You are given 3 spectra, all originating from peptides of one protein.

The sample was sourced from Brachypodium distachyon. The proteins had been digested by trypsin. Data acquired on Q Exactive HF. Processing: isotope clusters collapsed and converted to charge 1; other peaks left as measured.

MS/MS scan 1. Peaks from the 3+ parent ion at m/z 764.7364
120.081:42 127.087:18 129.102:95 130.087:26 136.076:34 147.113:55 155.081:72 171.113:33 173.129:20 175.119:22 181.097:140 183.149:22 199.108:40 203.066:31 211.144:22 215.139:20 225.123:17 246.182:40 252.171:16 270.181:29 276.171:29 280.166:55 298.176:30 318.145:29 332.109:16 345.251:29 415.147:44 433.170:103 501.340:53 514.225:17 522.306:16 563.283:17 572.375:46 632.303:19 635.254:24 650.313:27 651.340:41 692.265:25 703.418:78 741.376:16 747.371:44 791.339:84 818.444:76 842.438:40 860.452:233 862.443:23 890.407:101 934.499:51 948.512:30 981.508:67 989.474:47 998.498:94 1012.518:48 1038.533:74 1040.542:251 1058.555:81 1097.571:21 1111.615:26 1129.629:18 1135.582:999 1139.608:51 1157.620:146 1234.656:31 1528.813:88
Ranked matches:
1. FKATDSPLPTVPGYDMAGVVVK [0.99]
Peak assignments: 120.081 is F immonium, 127.087 is int(PG-CO), 129.102 is y(1)-H2O+, 130.087 is y(1)-NH3+, 136.076 is Y immonium, 147.113 is y(1)+, 155.081 is int(PG), 171.113 is int(PT-CO), 173.129 is y(3)++, 181.097 is int(PT-H2O), 183.149 is int(PL-CO), 199.108 is int(PT), 203.066 is int(DS), 211.144 is int(PL), 246.182 is y(2)+, 276.171 is b(2)+, 280.166 is int(SPL-H2O), 298.176 is int(SPL), 318.145 is int(PGY), 345.251 is y(3)+, 433.170 is int(PGYD), 501.340 is y(5)+, 563.283 is b(5)+, 572.375 is y(6)+, 632.303 is b(6)-H2O+, 635.254 is int(PGYDMA), 650.313 is b(6)+, 703.418 is y(7)+, 747.371 is b(7)+, 818.444 is y(8)+, 842.438 is b(8)-H2O+, 860.452 is b(8)+, 981.508 is y(9)+, 1038.533 is y(10)+, 1040.542 is b(10)-H2O+, 1058.555 is b(10)+, 1129.629 is a(11)+, 1135.582 is y(11)+, 1139.608 is b(11)-H2O+, 1157.620 is b(11)+, 1234.656 is y(12)+, 1528.813 is y(15)-NH3+

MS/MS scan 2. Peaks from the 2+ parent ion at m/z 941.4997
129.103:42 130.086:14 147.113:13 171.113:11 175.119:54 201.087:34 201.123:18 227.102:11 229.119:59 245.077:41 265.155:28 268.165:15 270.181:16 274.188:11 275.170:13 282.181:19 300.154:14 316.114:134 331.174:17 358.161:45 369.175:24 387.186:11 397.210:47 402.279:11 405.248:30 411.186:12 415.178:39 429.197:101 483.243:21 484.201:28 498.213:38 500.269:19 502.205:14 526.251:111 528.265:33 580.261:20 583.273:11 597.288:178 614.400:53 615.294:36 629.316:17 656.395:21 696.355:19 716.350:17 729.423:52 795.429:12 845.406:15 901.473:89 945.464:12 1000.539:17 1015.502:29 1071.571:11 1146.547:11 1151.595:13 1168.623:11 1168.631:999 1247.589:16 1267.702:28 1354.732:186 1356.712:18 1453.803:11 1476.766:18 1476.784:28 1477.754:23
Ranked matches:
1. LDEAVSVPAVGDDQVLVR [0.99]
Peak assignments: 171.113 is int(AV), 175.119 is y(1)+, 201.087 is int(EA), 201.123 is a(2)+, 229.119 is b(2)+, 245.077 is int(DE), 268.165 is int(VPA), 274.188 is y(2)+, 300.154 is int(EAV), 316.114 is int(DEA), 358.161 is b(3)+, 387.186 is int(EAVS), 411.186 is b(4)-H2O+, 429.197 is b(4)+, 500.269 is a(5)+, 528.265 is b(5)+, 597.288 is b(6)-H2O+, 614.400 is y(5)+, 615.294 is b(6)+, 696.355 is b(7)-H2O+, 729.423 is y(6)+, 901.473 is y(8)+, 1000.539 is y(9)+, 1071.571 is y(10)+, 1151.595 is y(11)-NH3+, 1168.631 is y(11)+, 1267.702 is y(12)+, 1354.732 is y(13)+, 1453.803 is y(14)+

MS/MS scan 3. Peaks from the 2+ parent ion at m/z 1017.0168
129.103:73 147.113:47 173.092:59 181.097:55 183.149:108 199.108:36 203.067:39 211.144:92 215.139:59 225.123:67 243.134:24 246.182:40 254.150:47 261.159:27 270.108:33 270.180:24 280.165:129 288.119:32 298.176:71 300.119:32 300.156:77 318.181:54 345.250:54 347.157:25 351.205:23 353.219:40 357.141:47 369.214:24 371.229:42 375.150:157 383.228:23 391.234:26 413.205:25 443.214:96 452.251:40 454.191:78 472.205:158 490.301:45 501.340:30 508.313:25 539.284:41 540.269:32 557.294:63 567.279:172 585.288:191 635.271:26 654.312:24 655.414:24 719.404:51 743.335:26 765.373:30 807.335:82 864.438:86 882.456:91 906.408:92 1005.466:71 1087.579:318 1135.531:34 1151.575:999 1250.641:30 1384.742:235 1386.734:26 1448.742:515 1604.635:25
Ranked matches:
1. ATDSPLPTVPGYDM(+15.99)AGVVVK [0.99]
Peak assignments: 129.103 is y(1)-H2O+, 147.113 is y(1)+, 173.092 is b(2)+, 181.097 is int(PT-H2O), 183.149 is int(PL-CO), 199.108 is int(PT), 203.067 is int(DS), 211.144 is int(PL), 246.182 is y(2)+, 254.150 is int(VPG), 270.108 is b(3)-H2O+, 280.165 is int(SPL-H2O), 288.119 is b(3)+, 298.176 is int(SPL), 300.119 is int(DSP), 345.250 is y(3)+, 347.157 is a(4)+, 357.141 is b(4)-H2O+, 375.150 is b(4)+, 413.205 is int(DSPL), 452.251 is int(PTVPG), 454.191 is b(5)-H2O+, 472.205 is b(5)+, 501.340 is y(5)+, 508.313 is int(PLPTV), 557.294 is a(6)+, 567.279 is b(6)-H2O+, 585.288 is b(6)+, 655.414 is y(7)-CH4SO+, 765.373 is b(8)-H2O+, 882.456 is b(9)+, 1087.579 is y(11)-CH4SO+, 1151.575 is y(11)+, 1250.641 is y(12)+, 1384.742 is y(14)-CH4SO+, 1448.742 is y(14)+

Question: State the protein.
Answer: Enoyl reductase (ER) domain-containing protein (LOC100825430, I1I6Q9).

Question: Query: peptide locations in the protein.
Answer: LDEAVSVPAVGDDQVLVR (92-109), FKATDSPLPTVPGYDMAGVVVK (127-148), ATDSPLPTVPGYDMAGVVVK (129-148).

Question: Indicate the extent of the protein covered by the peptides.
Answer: 40/384 residues (10%).